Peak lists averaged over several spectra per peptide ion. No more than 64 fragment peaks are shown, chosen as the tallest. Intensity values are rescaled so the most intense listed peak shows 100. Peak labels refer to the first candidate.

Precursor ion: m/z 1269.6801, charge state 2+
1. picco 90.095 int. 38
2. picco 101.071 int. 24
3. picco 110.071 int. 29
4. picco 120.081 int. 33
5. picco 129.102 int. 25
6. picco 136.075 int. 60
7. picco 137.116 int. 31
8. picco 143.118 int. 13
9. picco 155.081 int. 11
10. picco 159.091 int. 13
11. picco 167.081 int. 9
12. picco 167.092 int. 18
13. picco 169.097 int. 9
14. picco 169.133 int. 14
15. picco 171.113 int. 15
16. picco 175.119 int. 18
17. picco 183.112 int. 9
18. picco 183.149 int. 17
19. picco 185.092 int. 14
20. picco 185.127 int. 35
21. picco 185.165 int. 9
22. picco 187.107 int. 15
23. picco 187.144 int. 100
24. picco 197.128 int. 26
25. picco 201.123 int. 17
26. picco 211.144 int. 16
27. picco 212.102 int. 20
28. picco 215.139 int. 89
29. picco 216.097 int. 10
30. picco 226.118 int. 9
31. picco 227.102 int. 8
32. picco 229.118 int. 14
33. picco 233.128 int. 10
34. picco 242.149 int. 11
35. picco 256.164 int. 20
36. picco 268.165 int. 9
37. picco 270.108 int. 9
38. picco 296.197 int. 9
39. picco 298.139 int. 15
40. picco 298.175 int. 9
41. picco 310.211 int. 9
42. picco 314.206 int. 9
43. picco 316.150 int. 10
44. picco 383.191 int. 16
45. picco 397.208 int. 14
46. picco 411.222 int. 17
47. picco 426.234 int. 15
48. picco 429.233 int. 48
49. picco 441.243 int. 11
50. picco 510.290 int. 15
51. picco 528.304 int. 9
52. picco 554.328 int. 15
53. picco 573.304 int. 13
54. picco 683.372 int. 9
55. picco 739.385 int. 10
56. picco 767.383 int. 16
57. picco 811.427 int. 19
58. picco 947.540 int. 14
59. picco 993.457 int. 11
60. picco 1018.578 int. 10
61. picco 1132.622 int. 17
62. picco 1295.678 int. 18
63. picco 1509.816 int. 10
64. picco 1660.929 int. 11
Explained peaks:
Imm-Q: 101.071
Imm-Y: 136.075
y1: 185.127
a2: 187.144
b2-H2O: 197.128
LD-CO internal: 201.123
b2: 215.139
LD internal: 229.118
y2: 256.164
b3-H2O: 296.197
b3: 314.206
b4-H2O: 411.222
b4: 429.233
y4: 441.243
b5-H2O: 510.290
b5: 528.304
y5: 554.328
y6: 683.372
y7: 811.427
y8: 947.540
y9: 1018.578
y10: 1132.622
y11: 1295.678
y13: 1509.816
Top hit: TIVDVLDATTTLYNAK[Label:13C(6)15N(2)]QELANAR[Label:13C(6)15N(4)]
Conf.: secure
Modifications: a heavy SILAC label on K16 and a heavy SILAC label on R23
Theoretical neutral mass: 2537.3456 Da
Bond coverage: 15 of 22
Protein's organism: Escherichia coli

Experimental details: Sample origin: Escherichia coli. Fragmentation was done with HCD.